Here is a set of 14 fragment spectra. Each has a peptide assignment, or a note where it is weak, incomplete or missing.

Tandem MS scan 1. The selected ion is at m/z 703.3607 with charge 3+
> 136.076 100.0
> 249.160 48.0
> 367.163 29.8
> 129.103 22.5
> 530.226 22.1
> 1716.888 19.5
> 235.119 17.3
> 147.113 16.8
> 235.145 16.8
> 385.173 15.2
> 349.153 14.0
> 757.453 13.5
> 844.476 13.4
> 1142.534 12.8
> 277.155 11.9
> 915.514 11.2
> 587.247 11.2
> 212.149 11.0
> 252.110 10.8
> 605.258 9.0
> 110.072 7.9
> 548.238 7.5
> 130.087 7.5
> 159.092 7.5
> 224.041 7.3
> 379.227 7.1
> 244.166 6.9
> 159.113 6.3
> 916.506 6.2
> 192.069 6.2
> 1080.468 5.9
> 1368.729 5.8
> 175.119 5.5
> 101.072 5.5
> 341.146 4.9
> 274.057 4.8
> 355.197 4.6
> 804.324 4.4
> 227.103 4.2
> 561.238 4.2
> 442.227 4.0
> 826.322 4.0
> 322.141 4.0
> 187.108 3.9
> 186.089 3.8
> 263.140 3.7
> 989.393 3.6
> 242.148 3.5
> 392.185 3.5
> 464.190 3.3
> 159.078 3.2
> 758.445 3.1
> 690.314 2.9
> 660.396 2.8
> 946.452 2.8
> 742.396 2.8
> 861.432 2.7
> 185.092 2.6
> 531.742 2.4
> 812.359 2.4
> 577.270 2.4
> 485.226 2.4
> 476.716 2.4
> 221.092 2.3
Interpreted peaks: 147.113 y1; 660.396 y5; 757.453 y6; 379.227 y6^2+; 844.476 y7; 915.514 y8; 1368.729 y12; 1716.888 y15; 277.155 b2; 392.185 b3; 476.716 b8^2+; 1080.468 b9; 129.103 y1-18; 130.087 y1-17; 531.742 b9-18^2+; 249.160 a2; 159.078 internal-AS; 185.092 internal-SP; 235.119 internal-PH; 242.148 internal-QL; 252.110 internal-HN; 341.146 internal-PDQ; 464.190 internal-DPHN; 561.238 internal-PHNPD; 101.072 Q immonium; 110.072 H immonium; 136.076 Y immonium
Candidate peptides:
1. YIDPHNPDQLASPE[Methyl]KLEK - 0.40
2. YIDPHNPDQLASPEKLE[Methyl]K - 0.40
Species: Bacillus subtilis
Observed mass: 2107.060 Da

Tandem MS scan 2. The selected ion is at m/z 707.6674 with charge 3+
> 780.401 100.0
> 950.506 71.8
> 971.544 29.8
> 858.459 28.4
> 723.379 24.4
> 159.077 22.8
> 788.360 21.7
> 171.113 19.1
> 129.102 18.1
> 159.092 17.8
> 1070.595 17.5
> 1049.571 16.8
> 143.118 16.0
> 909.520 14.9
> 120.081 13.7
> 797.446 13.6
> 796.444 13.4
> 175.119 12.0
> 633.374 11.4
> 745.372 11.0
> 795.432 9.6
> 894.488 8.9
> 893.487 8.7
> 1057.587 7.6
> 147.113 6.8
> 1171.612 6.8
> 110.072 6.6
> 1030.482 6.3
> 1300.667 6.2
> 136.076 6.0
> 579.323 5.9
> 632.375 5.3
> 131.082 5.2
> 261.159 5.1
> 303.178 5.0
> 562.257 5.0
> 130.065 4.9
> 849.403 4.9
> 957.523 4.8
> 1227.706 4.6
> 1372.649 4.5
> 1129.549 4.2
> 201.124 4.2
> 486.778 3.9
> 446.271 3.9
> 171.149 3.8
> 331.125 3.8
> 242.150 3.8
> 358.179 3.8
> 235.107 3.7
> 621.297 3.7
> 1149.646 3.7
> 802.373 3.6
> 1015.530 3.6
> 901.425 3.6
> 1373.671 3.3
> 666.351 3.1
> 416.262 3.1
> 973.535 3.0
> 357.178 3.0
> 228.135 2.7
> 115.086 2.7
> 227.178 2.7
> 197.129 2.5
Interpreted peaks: -
Candidate peptides: no peptide assigned
Observed mass: 2119.980 Da

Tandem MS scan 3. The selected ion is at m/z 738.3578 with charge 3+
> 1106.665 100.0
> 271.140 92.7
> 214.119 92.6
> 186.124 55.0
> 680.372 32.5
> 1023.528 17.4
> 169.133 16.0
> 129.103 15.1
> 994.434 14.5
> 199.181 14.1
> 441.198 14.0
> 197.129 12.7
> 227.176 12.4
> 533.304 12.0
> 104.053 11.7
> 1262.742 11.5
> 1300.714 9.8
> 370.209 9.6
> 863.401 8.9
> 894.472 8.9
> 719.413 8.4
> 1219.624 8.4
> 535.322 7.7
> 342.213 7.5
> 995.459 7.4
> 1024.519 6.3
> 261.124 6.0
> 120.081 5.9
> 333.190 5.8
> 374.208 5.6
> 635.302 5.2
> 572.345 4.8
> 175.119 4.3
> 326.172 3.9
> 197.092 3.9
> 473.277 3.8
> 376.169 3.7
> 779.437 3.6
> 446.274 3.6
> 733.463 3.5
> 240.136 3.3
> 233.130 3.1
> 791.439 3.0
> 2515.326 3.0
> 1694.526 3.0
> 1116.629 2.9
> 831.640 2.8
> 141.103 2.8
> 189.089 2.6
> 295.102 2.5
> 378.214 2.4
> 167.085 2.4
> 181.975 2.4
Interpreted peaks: -
Candidate peptides: unidentified
Observed mass: 2212.052 Da

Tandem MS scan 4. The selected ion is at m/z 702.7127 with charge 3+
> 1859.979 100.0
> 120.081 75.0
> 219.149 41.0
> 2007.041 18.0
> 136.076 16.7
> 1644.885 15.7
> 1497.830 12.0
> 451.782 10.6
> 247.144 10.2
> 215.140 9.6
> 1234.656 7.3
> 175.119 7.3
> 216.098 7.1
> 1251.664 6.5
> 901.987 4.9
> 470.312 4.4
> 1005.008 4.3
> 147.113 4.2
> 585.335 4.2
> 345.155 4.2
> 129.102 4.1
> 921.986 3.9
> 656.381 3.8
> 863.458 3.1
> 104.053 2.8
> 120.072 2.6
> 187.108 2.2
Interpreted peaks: -
Candidate peptides: unidentified
Observed mass: 2105.116 Da

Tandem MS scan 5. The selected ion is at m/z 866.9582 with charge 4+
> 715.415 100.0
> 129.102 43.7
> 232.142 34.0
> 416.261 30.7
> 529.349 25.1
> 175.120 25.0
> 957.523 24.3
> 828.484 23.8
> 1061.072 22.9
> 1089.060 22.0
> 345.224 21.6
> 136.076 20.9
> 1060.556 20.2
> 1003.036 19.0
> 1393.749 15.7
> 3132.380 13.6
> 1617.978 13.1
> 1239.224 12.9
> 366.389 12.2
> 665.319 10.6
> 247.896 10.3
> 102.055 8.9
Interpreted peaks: 175.120 y1; 232.142 y2; 345.224 y3; 416.261 y4; 529.349 y5; 715.415 y7; 828.484 y8; 957.523 y9; 1393.749 b13; 1060.556 b20^2+; 1089.060 b21^2+; 102.055 E immonium
Candidate peptides:
1. NQRPIVSVGDEVVKGEILADGPSM[Oxidation]ELGELALGR - 0.90
Monoisotopic mass: 3463.7981 Da
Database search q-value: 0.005
Species: Bacillus subtilis
Observed mass: 3463.804 Da
Residues whose order the peaks leave open: N1-V13, K14-D20, P22-M24, G27-E28

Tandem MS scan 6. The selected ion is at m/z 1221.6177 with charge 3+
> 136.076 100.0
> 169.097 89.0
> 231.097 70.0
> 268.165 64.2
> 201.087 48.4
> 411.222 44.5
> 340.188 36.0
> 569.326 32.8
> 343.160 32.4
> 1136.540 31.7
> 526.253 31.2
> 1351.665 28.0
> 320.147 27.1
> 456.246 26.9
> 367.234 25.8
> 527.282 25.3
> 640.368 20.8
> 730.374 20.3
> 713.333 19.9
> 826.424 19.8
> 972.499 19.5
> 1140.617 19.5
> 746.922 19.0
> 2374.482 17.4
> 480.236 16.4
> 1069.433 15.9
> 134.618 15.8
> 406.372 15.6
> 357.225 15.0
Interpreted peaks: 320.147 y3; 1136.540 y11; 456.246 b5; 569.326 b6; 640.368 b7; 826.424 b9; 1351.665 b14; 201.087 y2-18; 268.165 internal-GIP; 340.188 internal-PEL; 343.160 internal-AAEA; 367.234 internal-PAVV; 411.222 internal-PAEI; 136.076 Y immonium
Candidate peptides:
1. IAAEAIAGEPAEIDYLGIPAVVFSEPELASVGYTEA - 0.60
Observed mass: 3661.831 Da

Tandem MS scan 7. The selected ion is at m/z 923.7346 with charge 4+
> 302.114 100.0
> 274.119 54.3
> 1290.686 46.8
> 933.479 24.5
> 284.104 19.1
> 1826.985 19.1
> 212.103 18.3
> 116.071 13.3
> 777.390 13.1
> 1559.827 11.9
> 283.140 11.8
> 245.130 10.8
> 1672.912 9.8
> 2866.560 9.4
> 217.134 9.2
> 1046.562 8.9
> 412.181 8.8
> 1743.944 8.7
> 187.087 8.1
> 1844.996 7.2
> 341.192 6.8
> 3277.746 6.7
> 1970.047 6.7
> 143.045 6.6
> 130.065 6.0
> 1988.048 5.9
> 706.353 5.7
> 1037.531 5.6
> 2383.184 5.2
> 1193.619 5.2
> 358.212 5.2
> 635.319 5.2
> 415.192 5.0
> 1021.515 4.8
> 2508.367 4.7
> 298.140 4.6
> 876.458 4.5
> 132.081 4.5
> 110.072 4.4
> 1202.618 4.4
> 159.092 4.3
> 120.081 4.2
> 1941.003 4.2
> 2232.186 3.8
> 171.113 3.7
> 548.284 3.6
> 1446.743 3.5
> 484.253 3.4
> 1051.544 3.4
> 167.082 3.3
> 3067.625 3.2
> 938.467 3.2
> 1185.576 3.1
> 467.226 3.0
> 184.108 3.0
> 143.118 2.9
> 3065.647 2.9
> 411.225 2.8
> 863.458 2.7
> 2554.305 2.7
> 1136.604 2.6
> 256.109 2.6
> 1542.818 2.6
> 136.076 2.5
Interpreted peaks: 411.225 y3; 548.284 y4; 635.319 y5; 706.353 y6; 777.390 y7; 876.458 y8; 933.479 y9; 1046.562 y10; 1290.686 y12; 2508.367 y22; 2866.560 y26; 3277.746 y30; 302.114 b2; 1988.048 b17; 284.104 b2-18; 274.119 a2; 143.118 internal-LG-28; 171.113 internal-LG; 184.108 internal-PN-28; 212.103 internal-PN; 217.134 internal-PF-28; 245.130 internal-PF; 283.140 internal-PNA; 358.212 internal-PFI; 412.181 internal-PNAE; 110.072 H immonium; 120.081 F immonium; 136.076 Y immonium; 159.092 W immonium
Candidate peptides:
1. DWIPNAEGTSLYIR[Methyl]PFIIATEPFLGVAASHTYK - 0.40
2. DWIPNAEGTSLYIRPFIIATE[Methyl]PFLGVAASHTYK - 0.30
3. DWIPNAE[Methyl]GTSLYIRPFIIATEPFLGVAASHTYK - 0.10
Species: Bacillus subtilis
Observed mass: 3690.909 Da

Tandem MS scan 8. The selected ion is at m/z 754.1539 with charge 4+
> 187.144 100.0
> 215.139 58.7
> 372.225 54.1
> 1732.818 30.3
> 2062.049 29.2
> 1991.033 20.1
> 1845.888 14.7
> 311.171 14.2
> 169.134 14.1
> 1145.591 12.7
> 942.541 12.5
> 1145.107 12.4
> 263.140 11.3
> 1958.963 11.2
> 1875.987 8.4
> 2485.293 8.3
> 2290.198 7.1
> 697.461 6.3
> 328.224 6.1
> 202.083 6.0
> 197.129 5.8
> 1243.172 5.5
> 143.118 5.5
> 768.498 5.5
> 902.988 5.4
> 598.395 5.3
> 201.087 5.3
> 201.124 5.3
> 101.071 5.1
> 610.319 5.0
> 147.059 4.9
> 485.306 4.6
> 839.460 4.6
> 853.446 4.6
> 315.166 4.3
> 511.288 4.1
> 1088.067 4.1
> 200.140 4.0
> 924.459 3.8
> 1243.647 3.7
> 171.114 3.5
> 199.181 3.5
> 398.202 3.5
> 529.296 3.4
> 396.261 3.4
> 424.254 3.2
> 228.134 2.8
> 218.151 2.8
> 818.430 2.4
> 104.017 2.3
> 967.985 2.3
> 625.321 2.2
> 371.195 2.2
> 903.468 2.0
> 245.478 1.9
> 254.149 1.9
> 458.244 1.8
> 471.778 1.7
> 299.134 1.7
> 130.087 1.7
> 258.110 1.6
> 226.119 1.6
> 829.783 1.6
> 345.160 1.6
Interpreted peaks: 218.151 y2; 372.225 y4; 485.306 y5; 598.395 y6; 697.461 y7; 768.498 y8; 942.541 y9; 471.778 y9^2+; 853.446 y16^2+; 902.988 y17^2+; 1875.987 y18; 1991.033 y19; 2062.049 y20; 1088.067 y21^2+; 1145.107 y22^2+; 2485.293 y24; 1243.172 y24^2+; 215.139 b2; 328.224 b3; 529.296 b5; 839.460 b8; 1732.818 b17; 1845.888 b18; 1958.963 b19; 130.087 y1-17; 200.140 y2-18; 201.124 y2-17; 197.129 b2-18; 511.288 b5-18; 187.144 a2; 143.118 internal-AV-28; 171.114 internal-AV; 202.083 internal-SN; 226.119 internal-PGA; 228.134 internal-NI; 258.110 internal-ADA; 299.134 internal-SNP; 311.171 internal-NPV; 315.166 internal-ISN; 345.160 internal-C[+71.0371]AV; 371.195 internal-IADA; 398.202 internal-SNPV; 424.254 internal-PVNI; 458.244 internal-IC[+71.0371]AV; 610.319 internal-PVNIAD
Candidate peptides:
1. TLISNPVNIADAVAEADLLIC[Propionamide]AVLIPGAK with a calcium ion in place of two protons (+37.947 Da); the site is not settled - 0.40
Observed mass: 3012.586 Da

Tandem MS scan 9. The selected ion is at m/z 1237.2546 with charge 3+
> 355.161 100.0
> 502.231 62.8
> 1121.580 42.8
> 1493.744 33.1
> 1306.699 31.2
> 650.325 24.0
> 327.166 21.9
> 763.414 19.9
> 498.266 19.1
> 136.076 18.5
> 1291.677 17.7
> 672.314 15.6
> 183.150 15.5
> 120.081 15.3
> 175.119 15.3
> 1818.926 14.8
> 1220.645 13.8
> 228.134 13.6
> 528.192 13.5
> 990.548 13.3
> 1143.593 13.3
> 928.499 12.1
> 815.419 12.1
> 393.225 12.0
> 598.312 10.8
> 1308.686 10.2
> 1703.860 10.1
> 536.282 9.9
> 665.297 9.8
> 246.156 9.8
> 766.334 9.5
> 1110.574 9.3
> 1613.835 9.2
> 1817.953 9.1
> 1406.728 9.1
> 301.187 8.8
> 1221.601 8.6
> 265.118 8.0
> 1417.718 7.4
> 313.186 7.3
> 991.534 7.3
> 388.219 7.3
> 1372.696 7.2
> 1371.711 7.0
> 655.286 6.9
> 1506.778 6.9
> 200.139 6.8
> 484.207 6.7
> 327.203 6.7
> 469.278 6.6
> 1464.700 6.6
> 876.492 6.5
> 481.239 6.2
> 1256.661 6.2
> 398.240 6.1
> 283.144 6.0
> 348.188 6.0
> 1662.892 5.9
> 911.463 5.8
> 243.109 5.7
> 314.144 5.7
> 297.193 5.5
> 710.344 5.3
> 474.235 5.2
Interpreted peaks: 175.119 y1; 246.156 y2; 393.225 y3; 536.282 y4; 650.325 y5; 763.414 y6; 876.492 y7; 990.548 y8; 1121.580 y9; 1220.645 y10; 1291.677 y11; 1406.728 y12; 1493.744 y13; 1703.860 y15; 313.186 b3; 498.266 b5; 672.314 b6; 481.239 b5-17; 655.286 b6-17; 314.144 internal-QNA; 484.207 internal-PDGVD; 120.081 F immonium; 136.076 Y immonium
Candidate peptides:
1. ALQNAC[+71.0371]PDGVDVYFDNVGGPISDAVMNLLNE[+14.0157]FAR - 0.40
Observed mass: 3708.742 Da

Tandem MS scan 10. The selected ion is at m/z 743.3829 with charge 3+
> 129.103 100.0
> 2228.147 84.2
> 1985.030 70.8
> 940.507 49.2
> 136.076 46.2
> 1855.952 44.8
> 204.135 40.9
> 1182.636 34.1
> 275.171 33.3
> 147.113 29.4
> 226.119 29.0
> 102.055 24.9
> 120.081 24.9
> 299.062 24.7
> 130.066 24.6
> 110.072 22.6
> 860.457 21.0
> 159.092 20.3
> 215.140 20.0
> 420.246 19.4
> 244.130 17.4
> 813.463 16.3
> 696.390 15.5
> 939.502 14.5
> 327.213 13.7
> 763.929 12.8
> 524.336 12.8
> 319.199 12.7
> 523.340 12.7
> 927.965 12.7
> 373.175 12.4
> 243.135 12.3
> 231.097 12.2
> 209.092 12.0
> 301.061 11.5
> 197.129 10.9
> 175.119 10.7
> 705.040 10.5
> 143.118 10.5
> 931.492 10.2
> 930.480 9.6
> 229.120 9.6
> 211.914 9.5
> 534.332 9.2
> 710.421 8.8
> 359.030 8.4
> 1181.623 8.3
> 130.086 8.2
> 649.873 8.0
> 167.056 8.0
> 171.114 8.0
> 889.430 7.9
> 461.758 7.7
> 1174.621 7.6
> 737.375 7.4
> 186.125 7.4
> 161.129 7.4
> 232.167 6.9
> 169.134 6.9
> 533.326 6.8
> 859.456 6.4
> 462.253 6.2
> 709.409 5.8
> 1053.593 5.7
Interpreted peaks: -
Candidate peptides: no reliable match
Observed mass: 2227.127 Da

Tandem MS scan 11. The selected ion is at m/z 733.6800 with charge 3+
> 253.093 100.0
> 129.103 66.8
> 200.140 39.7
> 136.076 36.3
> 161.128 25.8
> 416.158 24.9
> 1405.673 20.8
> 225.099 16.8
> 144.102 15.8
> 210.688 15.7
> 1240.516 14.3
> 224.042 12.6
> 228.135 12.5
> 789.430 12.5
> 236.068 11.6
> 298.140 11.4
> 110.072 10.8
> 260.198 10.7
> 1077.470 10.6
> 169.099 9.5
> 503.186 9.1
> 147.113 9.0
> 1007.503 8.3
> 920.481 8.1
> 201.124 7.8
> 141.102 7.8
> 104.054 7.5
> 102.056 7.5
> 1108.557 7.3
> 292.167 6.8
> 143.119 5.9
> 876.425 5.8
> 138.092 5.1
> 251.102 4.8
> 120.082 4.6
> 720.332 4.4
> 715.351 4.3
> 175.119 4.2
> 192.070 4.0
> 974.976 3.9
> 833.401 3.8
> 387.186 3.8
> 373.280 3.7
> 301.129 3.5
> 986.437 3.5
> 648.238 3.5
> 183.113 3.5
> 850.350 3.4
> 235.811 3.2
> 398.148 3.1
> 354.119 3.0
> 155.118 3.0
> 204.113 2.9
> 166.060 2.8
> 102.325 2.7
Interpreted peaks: -
Candidate peptides: unidentified
Observed mass: 2198.018 Da

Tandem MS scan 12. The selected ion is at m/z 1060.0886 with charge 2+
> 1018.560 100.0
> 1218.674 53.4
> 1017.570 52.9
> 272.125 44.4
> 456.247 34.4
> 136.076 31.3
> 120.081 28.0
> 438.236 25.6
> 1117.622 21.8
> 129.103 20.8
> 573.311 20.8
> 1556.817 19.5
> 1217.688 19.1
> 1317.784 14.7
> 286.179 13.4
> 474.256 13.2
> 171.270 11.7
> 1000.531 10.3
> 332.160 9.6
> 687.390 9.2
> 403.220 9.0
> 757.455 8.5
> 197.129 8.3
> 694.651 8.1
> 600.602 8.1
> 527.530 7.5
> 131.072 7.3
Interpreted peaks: 1018.560 y9; 1117.622 y10; 1218.674 y11; 403.220 b4; 474.256 b5; 129.103 y1-18; 272.125 b3-18; 456.247 b5-18; 197.129 internal-VP; 332.160 internal-PYA; 136.076 Y immonium
Candidate peptides:
1. TSTIALTNVTVPYALQIAN[Deamidated]K - 0.45
2. TSTIALTNVTVPYALQ[Deamidated]IANK - 0.15
3. TSTIALTN[Deamidated]VTVPYALQIANK - 0.10
Observed mass: 2118.163 Da

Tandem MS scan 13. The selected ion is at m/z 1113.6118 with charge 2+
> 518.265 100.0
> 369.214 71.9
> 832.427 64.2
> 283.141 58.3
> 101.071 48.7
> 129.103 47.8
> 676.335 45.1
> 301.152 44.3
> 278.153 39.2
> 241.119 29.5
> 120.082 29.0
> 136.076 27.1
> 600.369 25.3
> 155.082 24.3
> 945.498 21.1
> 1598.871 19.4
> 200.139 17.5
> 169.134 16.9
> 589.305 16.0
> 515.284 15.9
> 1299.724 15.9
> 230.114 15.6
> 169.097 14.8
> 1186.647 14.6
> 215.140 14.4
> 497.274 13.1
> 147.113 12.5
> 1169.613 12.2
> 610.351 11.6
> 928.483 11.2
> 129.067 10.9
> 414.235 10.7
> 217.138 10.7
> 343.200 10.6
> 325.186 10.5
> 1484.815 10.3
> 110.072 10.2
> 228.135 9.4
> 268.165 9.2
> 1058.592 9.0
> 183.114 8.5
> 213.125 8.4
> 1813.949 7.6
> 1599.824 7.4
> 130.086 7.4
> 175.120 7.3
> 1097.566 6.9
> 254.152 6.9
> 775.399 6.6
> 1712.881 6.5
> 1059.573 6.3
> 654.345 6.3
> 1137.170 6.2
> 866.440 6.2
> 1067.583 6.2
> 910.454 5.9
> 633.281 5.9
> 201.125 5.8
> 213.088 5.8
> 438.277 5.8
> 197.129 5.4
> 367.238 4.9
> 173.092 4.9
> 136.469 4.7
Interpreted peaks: 278.153 y2; 518.265 y4; 589.305 y5; 676.335 y6; 775.399 y7; 832.427 y8; 945.498 y9; 1058.592 y10; 1186.647 y11; 1299.724 y12; 1484.815 y14; 1598.871 y15; 173.092 b2; 301.152 b3; 414.235 b4; 515.284 b5; 928.483 y9-17; 1169.613 y11-17; 155.082 b2-18; 283.141 b3-18; 497.274 b5-18; 610.351 b6-18; 910.454 b9-17; 169.097 internal-AP; 197.129 internal-IT-18; 200.139 internal-LN-28; 213.125 internal-PE[Methyl]-28; 215.140 internal-IT; 228.135 internal-LN; 230.114 internal-TQ; 241.119 internal-PE[Methyl]; 325.186 internal-TQI-18; 343.200 internal-TQI; 369.214 internal-PE[Methyl]K; 101.071 Q immonium
Candidate peptides:
1. ATQITLNNALQLIGVSAPE[Methyl]KM - 0.90
Monoisotopic mass: 2225.2090 Da
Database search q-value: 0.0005
Species: Bacillus subtilis
Observed mass: 2225.209 Da
Residues whose order the peaks leave open: A1-T2, N8-A9, P18-E19, K20-M21

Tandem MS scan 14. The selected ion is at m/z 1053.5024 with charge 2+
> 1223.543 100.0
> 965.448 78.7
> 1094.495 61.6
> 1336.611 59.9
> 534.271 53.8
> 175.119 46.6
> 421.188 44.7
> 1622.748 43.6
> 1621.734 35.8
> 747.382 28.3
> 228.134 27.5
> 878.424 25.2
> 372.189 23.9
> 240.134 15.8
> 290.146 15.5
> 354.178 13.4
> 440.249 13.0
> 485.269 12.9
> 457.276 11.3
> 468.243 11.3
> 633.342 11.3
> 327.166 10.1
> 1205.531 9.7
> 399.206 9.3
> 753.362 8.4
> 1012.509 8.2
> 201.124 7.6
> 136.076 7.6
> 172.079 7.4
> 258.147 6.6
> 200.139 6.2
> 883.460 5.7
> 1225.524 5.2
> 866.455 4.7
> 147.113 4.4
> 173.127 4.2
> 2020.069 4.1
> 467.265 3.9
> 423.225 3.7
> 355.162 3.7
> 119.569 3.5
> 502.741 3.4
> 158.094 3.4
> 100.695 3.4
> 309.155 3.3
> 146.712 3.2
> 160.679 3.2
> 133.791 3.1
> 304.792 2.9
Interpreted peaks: -
Candidate peptides: none found
Observed mass: 2104.990 Da

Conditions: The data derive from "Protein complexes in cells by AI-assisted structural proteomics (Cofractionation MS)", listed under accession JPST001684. Derived from Bacillus subtilis subsp. subtilis str. 168. The digest was prepared with trypsin. Data were collected on Q Exactive.